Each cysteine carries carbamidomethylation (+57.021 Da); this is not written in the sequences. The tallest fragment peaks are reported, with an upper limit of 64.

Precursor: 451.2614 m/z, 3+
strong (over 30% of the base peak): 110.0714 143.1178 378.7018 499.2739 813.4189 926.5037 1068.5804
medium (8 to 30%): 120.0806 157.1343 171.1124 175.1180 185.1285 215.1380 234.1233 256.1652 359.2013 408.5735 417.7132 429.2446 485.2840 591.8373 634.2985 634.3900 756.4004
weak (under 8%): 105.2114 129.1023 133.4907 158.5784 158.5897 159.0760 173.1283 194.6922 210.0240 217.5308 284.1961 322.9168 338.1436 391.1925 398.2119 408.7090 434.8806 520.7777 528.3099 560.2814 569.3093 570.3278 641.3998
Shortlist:
1) GIIAALGPDGKPSR, 0.99
Modified residues: none
Calculated monoisotopic mass: 1350.7619 Da
Share of listed intensity explained: 59%
Bonds covered: 8 of 13
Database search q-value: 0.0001
Protein match: Beta-lactamase (blaTEM-1, Q4AE67)
Protein positions: 242-255
Precursor neutral mass: 1350.762 Da
Residues the ladder does not order: G1-I2, P8-K11, P12-S13
Labelled peaks: a2 = 143.1178, internal IA-CO = 157.1343, b2 = 171.1124, y1 = 175.1180, internal IA = 185.1285, internal IAA = 256.1652, b3 = 284.1961, y3 = 359.2013, y7++ = 378.7018, y8-H2O++ = 398.2119, y10++ = 499.2739, y7 = 756.4004, y8 = 813.4189, y9 = 926.5037, y11 = 1068.5804

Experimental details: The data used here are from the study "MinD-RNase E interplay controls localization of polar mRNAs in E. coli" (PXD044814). The sample was taken from Escherichia coli. Sample conditions: strain: chi1488 (minicell-producing); material: minicells (cell poles); extract: anti-GFP pull-down of MS2-GFP-bound RNA, on-bead tryptic digest. Protease for the digest: trypsin. Which instrument? Q Exactive Plus. Where isotope peaks gave a fragment's charge, it was converted to its singly charged m/z.